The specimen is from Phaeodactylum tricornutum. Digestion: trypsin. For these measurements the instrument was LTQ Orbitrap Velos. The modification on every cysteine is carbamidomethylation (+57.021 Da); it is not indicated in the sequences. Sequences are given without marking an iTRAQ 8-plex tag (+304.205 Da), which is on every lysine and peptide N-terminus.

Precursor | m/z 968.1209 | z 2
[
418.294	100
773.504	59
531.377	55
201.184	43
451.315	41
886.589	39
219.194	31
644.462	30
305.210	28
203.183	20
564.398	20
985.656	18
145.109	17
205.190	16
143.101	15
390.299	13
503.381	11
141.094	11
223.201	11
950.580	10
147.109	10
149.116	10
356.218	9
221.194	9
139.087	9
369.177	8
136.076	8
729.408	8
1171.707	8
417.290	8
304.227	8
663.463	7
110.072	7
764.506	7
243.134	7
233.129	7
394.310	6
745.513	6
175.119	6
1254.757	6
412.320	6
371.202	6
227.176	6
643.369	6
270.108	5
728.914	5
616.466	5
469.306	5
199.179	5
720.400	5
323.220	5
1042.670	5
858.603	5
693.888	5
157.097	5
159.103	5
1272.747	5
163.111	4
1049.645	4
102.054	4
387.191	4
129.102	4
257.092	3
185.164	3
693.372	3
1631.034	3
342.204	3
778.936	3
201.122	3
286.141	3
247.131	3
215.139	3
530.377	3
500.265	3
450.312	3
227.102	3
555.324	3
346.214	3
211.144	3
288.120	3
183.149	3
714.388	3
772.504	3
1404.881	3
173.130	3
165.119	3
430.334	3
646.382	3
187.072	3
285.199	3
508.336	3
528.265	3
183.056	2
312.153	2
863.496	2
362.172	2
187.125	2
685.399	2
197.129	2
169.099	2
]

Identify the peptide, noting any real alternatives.
LLLELVGETVIK
Posterior probability: 99%

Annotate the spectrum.
b1+ 418.294
b4+ 773.504
b2+ 531.377
y1+ 451.315
b5+ 886.589
b3+ 644.462
tag ion 305.210
y2+ 564.398
b6+ 985.656
a1+ 390.299
a2+ 503.381
y6+ 950.580
internal LLE 356.218
b8+ 1171.707
y3+ 663.463
y4+ 764.506
internal LE 243.134
b9-H2O+ 1254.757
internal LL 227.176
a3+ 616.466
internal LL-CO 199.179
b7+ 1042.670
internal VG 157.097
b9+ 1272.747
y7+ 1049.645
E immonium 102.054
internal VG-CO 129.102
internal TV 201.122
internal LE-CO 215.139
y10+ 1404.881
y9++ 646.382
internal GE 187.072

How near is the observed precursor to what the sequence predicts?
By calculation the m/z is 968.1211, which means an error of -0.2 ppm.

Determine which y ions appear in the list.
y1, y2, y3, y4, y6, y7, y9 and y10.